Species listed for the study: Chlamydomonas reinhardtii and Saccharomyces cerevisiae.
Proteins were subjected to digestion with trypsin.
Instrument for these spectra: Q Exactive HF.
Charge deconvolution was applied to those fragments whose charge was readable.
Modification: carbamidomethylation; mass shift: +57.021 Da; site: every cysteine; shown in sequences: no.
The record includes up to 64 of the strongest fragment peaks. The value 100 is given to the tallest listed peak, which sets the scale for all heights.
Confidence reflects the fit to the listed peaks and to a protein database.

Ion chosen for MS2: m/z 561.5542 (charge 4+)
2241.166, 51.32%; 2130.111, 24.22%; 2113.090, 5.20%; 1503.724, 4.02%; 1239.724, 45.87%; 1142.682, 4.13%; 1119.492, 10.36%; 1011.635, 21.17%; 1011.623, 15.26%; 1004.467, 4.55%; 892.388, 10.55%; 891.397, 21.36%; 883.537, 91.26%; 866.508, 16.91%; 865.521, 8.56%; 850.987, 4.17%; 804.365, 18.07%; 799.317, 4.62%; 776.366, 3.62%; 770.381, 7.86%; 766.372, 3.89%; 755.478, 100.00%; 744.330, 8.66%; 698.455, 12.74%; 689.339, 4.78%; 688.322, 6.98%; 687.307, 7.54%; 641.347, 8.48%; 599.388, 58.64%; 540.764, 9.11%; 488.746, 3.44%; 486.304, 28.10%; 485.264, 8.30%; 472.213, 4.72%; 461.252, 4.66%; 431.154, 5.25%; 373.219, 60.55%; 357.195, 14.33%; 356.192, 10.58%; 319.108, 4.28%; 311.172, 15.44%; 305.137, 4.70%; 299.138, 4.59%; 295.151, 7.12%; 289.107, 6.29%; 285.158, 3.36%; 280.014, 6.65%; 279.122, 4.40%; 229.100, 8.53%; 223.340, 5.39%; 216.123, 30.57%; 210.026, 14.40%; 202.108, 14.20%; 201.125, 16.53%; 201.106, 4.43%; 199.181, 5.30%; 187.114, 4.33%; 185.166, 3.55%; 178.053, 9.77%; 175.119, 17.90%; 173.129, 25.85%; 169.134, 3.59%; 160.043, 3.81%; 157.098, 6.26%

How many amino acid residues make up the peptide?
Its length is 21 residues.

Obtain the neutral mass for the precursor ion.
2242.188 Da, calculated as (m/z − 1.00728) × 4.

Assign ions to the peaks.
[(175.119, "y1"), (373.219, "y3"), (187.114, "y3^2"), (486.304, "y4"), (599.388, "y5"), (698.455, "y6"), (755.478, "y7"), (883.537, "y8"), (1011.635, "y9"), (1142.682, "y10"), (1239.724, "y11"), (2130.111, "y20"), (201.125, "b2"), (356.192, "y3-17"), (865.521, "y8-18"), (866.508, "y8-17"), (2113.090, "y20-17"), (173.129, "a2"), (157.098, "int(GV)"), (201.106, "int(PM-28)"), (229.100, "int(PM)"), (285.158, "int(QGV)"), (357.195, "int(PMK)"), (461.252, "int(KQGF)"), (641.347, "int(PMKQGV)")]

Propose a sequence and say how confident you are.
ISGGNDKQGFPMKQGVLLPTR - very strong

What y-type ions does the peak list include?
y1, y3, y4, y5, y6, y7, y8, y9, y10, y11 and y20.

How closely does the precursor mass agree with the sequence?
A theoretical m/z of 561.5546 puts the error at -0.7 ppm.

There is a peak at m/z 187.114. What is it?
At m/z 187.114: y3^2, corresponding to the last 3 residues (PTR), charge 2+.

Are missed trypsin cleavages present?
2 left uncut: after K7 and K13.